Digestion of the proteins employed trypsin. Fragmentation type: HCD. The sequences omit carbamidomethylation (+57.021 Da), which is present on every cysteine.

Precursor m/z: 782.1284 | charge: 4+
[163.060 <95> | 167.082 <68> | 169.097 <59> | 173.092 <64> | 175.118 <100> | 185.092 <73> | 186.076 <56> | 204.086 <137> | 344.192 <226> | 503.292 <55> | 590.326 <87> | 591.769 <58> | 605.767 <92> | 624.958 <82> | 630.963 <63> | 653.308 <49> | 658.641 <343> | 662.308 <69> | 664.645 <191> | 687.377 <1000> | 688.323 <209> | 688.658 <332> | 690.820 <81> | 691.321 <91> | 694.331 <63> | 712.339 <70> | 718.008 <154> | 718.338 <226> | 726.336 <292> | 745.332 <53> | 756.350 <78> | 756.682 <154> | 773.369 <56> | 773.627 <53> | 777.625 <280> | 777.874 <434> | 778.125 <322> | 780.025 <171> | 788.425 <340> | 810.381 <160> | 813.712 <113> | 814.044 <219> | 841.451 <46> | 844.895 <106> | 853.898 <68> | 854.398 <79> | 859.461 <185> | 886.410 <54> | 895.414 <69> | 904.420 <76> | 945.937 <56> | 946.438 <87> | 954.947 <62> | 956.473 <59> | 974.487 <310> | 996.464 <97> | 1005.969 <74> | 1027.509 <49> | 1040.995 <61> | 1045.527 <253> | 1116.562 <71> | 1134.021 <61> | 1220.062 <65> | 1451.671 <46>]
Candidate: DSRPAM(ox)APGSSHLGAPASTTTAADATPSGSLAR, tentative, 55%; else DSRP(ox)AMAPGSSHLGAPASTTTAADATPSGSLAR, doubtful, 25%; else DSRPAMAP(ox)GSSHLGAPASTTTAADATPSGSLAR, doubtful, 15%
Localization is not certain.
Observed mass: 3124.484 Da
Ions assigned for the first candidate:
167.082: internal PS-H2O
169.097: internal PA
173.092: internal TA
175.118: y1
185.092: internal PS
344.192: y7++
503.292: y5
590.326: y6
605.767: b12++
653.308: b13-H2O++
662.308: b13++
687.377: y7
690.820: b14++
691.321: b14++ iso1
694.331: b22+++
718.008: b23+++
718.338: b23+++ iso1
726.336: b15++
745.332: b7
756.350: b24+++
756.682: b24+++ iso1
777.625: precursor-H2O++++
777.874: precursor-NH3++++
778.125: precursor-NH3++++ iso1
780.025: b25+++
788.425: y8
810.381: b17++
813.712: b26+++
814.044: b26+++ iso1
841.451: y9-H2O
844.895: b18-H2O++
853.898: b18++
854.398: b18++ iso1
859.461: y9
895.414: b19-H2O++
904.420: b19++
945.937: b20-H2O++
946.438: b20-NH3++
954.947: b20++
956.473: y10-H2O
974.487: y10
996.464: b21-H2O++
1027.509: y11-H2O
1040.995: b22++
1045.527: y11
1116.562: y12
1134.021: b24++
1220.062: b26++
1451.671: b15